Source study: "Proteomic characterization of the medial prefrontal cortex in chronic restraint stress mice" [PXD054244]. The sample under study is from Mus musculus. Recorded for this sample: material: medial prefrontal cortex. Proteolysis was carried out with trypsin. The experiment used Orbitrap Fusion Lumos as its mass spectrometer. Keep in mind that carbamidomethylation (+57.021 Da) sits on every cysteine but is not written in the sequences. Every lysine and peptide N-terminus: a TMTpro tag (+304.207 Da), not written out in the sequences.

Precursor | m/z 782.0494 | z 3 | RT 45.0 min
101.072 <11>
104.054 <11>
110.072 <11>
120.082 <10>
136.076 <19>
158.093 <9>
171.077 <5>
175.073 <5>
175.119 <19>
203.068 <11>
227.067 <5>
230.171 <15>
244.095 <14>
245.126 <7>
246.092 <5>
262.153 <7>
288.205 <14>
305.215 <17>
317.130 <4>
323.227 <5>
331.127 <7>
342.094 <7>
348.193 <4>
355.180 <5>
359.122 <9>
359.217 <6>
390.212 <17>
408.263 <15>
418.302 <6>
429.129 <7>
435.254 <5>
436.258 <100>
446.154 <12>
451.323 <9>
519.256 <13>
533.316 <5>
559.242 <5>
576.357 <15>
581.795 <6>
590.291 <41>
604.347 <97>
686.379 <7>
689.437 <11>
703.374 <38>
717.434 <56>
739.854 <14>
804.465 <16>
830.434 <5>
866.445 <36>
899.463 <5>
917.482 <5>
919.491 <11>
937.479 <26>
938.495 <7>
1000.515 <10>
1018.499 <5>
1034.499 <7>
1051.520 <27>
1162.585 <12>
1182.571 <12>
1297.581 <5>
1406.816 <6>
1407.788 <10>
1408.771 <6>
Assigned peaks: y1 +R (175.119), y2 +S (262.153), y3 +Q (390.212), y4 +E (519.256), y5 +A (590.291), y6 +L (703.374), y7 +Y (866.445), y8 +A (937.479), y9 +N (1051.520), y10 +M (1182.571), y11 +D (1297.581), b1 +M (436.258), b2 +P (533.316), b3 +A (604.347), b4 +I (717.434), b5 +S (804.465), b6 +D (919.491), b8 +QD (1162.585), y1-NH3 (158.093), y2-NH3 (245.126), y9-NH3 (1034.499), a1 (408.263), a3 (576.357), a4 (689.437), internal SD-CO (175.073), internal SD (203.068), internal DQ (244.095), internal MN (246.092), internal MNA (317.130), internal SDQ (331.127), internal AYL (348.193), internal DQD (359.122), internal SDQD (446.154), imm(Q) (101.072), imm(M) (104.054), imm(Y) (136.076), cleaved tag (305.215)
Putative peptide: MPAISDQDMNAYLAEQSR, probability 0.99
Mods: only the fixed ones | Chemical formula: C92[13C]7H159N25[15N]2O34S2 | Monoisotopic mass: 2343.1160 Da | Precursor error: +4.4 ppm | Matched intensity: 79% | Cleavages seen: 17 of 17 | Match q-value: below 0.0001 | Protein match: Plexin-A4 (Plxna4, Q80UG2) | Species: Mus musculus | Neutral mass: 2343.126 Da